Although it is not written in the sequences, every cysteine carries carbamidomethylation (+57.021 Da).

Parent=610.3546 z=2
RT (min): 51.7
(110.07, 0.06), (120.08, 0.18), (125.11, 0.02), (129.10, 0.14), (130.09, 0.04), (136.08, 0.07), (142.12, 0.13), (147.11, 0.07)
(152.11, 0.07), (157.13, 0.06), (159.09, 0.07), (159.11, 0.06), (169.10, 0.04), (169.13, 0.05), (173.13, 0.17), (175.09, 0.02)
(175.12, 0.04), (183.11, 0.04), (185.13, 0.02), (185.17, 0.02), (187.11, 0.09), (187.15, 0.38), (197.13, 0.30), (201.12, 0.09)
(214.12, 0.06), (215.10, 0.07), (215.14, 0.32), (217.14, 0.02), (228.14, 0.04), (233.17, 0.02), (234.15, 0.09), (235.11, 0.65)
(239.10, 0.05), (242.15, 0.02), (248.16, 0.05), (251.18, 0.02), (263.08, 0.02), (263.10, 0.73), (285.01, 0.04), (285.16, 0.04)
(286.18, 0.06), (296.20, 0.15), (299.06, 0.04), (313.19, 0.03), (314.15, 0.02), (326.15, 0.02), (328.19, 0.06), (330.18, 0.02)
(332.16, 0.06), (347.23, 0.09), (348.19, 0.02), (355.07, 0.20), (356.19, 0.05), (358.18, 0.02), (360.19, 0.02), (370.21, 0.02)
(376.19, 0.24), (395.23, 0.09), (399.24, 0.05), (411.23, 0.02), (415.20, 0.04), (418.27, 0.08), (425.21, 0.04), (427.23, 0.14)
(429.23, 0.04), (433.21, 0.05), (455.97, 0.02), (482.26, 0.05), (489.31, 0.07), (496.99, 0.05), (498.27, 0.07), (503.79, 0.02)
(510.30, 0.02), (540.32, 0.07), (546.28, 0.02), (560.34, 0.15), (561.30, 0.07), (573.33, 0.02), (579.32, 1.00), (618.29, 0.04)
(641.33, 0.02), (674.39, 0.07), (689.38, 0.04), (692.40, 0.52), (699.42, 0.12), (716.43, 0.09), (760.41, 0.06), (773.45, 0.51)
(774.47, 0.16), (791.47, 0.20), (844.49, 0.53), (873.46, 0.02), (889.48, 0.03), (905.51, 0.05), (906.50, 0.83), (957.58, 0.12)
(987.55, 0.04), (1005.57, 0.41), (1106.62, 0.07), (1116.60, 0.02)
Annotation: {"147.11": "y1 +K", "248.16": "y2 +T", "395.23": "y3 +F", "482.26": "y4 +S", "579.32": "y5 +P", "692.40": "y6 +L", "791.47": "y7 +V", "906.50": "y8 +N(deam)", "1005.57": "y9 +V", "1106.62": "y10 +T", "215.14": "b2 +LT", "429.23": "b4 +VN(deam)", "129.10": "y1-H2O", "130.09": "y1-NH3", "674.39": "y6-H2O", "773.45": "y7-H2O", "889.48": "y8-NH3", "987.55": "y9-H2O", "197.13": "b2-H2O", "296.20": "b3-H2O", "411.23": "b4-H2O", "510.30": "b5-H2O", "187.15": "a2", "173.13": "internal TV-CO", "183.11": "internal TV-H2O", "187.11": "internal VN(deam)-CO", "201.12": "internal TV", "215.10": "internal VN(deam)", "235.11": "internal SF", "328.19": "internal N(deam)VL", "332.16": "internal PSF", "433.21": "internal PSFT", "120.08": "immonium F"}
Best hit: LTVN(deam)VLPSFTK (0.99)
Chemical formula: C57H94N12O17; Calculated mass: 1218.6860 Da; Error: +7.1 ppm; Matched intensity: 58%; Source protein: Leucine-rich repeats and immunoglobulin-like domains protein 1 (LRIG1, Q96JA1)

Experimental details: The sample was taken from Homo sapiens. Enzymatic digestion was performed using trypsin. MS2 fragmentation method: HCD.